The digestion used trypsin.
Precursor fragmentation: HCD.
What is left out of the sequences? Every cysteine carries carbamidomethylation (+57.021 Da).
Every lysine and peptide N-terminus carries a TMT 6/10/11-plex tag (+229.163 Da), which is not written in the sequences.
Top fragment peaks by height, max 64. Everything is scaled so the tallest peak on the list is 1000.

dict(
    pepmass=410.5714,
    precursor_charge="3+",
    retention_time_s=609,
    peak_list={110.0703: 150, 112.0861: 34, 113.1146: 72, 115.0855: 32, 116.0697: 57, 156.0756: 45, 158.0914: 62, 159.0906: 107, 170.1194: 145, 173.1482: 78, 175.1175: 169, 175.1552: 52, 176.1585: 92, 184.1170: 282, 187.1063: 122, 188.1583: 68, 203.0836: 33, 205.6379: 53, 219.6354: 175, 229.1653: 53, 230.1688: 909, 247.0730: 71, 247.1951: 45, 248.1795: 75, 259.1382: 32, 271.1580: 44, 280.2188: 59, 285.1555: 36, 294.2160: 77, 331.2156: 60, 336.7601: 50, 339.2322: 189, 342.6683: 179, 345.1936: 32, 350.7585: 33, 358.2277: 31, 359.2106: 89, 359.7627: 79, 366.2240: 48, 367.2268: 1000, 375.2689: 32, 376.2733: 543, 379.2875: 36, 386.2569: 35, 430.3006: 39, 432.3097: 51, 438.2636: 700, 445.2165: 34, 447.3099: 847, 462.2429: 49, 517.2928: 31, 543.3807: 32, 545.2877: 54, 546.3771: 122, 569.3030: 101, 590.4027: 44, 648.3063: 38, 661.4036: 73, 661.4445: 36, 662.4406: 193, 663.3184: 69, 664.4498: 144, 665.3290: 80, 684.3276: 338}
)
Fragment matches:
ion	m/z
y1	376.2733
y2	447.3099
y3	546.3771
y4	661.4036
b1	367.2268
b1++	184.1170
b2	438.2636
b2++	219.6354
b3	569.3030
b3++	285.1555
b4	684.3276
b4++	342.6683
a1	339.2322
int(AM)	203.0836
int(MD)	247.0730
imm(H)	110.0703
whole tag	230.1688
Rank 1: HAMDVAK (confidence 99%)
Elemental formula: C48[13C]8H94N12[15N]2O14S
Calculated monoisotopic mass: 1228.7004 Da
Cleavages seen: 6 of 6
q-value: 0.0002
Measured neutral mass: 1228.692 Da